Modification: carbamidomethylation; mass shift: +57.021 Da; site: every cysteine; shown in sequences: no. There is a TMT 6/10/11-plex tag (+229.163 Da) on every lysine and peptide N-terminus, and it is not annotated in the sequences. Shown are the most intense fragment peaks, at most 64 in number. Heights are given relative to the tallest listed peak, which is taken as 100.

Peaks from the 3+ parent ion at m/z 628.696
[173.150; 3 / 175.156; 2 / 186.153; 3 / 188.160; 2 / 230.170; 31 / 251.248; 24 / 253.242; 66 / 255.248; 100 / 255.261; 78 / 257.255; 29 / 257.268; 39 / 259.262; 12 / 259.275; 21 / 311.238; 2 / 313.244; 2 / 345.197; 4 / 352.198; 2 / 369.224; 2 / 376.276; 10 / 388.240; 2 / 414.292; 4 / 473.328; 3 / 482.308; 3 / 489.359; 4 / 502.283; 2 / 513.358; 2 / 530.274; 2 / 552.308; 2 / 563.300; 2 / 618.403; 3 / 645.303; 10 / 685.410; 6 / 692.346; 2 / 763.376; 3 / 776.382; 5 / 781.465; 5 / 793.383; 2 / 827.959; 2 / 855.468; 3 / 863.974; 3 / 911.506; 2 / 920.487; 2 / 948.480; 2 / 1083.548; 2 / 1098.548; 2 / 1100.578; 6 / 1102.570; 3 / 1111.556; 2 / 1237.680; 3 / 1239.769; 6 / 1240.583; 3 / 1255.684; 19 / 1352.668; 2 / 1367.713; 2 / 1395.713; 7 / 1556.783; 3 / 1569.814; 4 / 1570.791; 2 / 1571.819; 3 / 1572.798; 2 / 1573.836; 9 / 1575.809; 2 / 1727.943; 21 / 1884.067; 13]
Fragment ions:
m/z 376.276: y1+ +K
m/z 489.359: y2+ +I
m/z 618.403: y3+ +E
m/z 781.465: y4+ +Y
m/z 1239.769: y6+ +TK
m/z 530.274: b3+ +GNE
m/z 645.303: b4+ +D
m/z 552.308: b6++ +TK
m/z 1395.713: b8+ +YE
m/z 502.283: a3+
m/z 1367.713: a8+
m/z 1884.067: parent+
m/z 230.170: whole tag
Rank 1: GNEDTKYEIK, probability 0.90
Monoisotopic mass: 1883.0609 Da | Intensity explained: 16% | Backbone bonds with an ion: 6 of 9 | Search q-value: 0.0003 | Source protein: Hydroxy-delta-5-steroid dehydrogenase, 3 beta- and steroid delta-isomerase (A0A3Q2E282) | Location: 144-153 | Protein's organism: Cyprinodon variegatus | Observed mass: 1883.066 Da

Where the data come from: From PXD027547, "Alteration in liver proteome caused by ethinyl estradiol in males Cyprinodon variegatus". The sample originates from Cyprinodon variegatus. Recorded for this sample: run type: fraction series; material: liver; sex: male; TMT mix: 5 ethinyl estradiol 100 ng/L pools and 5 solvent control (DMSO) pools; time: 7 days exposure. The digesting enzyme was trypsin. Acquisition was done on LTQ Orbitrap Elite.